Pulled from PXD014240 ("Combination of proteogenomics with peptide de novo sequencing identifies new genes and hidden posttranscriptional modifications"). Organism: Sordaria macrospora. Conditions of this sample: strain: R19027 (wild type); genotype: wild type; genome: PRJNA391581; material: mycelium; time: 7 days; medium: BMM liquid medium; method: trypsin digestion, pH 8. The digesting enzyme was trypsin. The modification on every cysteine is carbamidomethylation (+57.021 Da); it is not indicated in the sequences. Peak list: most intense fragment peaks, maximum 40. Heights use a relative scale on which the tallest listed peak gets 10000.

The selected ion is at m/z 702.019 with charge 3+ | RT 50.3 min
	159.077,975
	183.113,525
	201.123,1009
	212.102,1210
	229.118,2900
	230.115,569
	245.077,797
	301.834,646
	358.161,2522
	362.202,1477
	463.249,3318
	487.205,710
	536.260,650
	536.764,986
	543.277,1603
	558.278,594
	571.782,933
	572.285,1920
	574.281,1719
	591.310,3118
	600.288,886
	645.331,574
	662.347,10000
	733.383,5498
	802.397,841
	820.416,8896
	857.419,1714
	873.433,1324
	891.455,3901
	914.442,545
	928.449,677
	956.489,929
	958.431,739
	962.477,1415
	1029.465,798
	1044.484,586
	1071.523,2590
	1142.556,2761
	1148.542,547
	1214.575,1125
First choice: IDELEKEVDAAASAAQTNTK
Probability: 0.99
PTMs: none; Theoretical neutral mass: 2103.0332 Da; Taxon: Sordaria macrospora
Peak labels:
362.202	y(3)
463.249	y(4)
591.310	y(5)
662.347	y(6)
733.383	y(7)
820.416	y(8)
891.455	y(9)
962.477	y(10)
1148.542	y(12)
229.118	b(2)
358.161	b(3)
600.288	b(5)
857.419	b(7)
956.489	b(8)
1071.523	b(9)
536.260	b(9)++
1142.556	b(10)
571.782	b(10)++
574.281	y(5)-NH3
802.397	y(8)-H2O
873.433	y(9)-H2O
201.123	a(2)
159.077	internal AS
212.102	internal QT-H2O
230.115	internal QT
245.077	internal DE
487.205	internal DELE